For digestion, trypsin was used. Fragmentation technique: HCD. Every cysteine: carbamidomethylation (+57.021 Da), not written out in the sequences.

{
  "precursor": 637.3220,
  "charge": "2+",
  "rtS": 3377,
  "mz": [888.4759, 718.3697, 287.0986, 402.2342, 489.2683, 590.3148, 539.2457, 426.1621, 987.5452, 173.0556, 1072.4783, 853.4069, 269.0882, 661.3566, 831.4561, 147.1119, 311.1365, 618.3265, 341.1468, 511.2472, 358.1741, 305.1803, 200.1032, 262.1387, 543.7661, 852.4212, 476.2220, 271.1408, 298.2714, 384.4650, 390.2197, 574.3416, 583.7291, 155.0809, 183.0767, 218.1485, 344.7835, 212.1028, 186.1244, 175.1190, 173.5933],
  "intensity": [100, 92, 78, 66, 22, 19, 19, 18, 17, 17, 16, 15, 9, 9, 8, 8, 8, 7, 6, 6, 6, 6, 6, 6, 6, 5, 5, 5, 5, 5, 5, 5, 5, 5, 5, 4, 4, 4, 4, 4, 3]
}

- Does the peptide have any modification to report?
  Nope.

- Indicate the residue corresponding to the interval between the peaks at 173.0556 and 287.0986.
  Gap of 114.0430 observed, consistent with residue mass 114.0429 for asparagine (N).

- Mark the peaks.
  147.1119 (y1), 173.0556 (b2), 218.1485 (y2), 269.0882 (b3-H2O), 271.1408 (internal GNV), 287.0986 (b3), 305.1803 (y3), 402.2342 (y4), 426.1621 (b5-NH3), 489.2683 (y5), 539.2457 (b6-NH3), 590.3148 (y6), 661.3566 (y7), 718.3697 (y8), 831.4561 (y9), 888.4759 (y10), 987.5452 (y11)

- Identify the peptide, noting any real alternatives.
  DGNVGIGATSPSAK (0.99)

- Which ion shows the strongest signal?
  The peak at m/z 888.4759 belongs to y10, i.e. the last 10 residues (GIGATSPSAK), charge 1+.